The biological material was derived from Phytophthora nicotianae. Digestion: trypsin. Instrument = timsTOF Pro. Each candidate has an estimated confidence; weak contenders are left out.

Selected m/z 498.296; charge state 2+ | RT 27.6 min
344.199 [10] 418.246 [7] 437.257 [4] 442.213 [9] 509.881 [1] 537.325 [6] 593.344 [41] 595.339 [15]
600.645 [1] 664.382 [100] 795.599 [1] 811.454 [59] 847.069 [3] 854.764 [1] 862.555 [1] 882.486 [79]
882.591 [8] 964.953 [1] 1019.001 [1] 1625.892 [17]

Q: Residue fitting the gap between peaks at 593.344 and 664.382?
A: The gap is 71.038, which matches alanine (A), residue mass 71.037.

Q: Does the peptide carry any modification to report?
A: No reportable modification.

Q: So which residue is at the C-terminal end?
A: Arginine, symbol R.

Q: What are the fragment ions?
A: y3 437.26; y5 593.34; y6 664.38; y7 811.45; y8 882.49

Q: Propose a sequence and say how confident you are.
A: IAFAGVVYR [90%]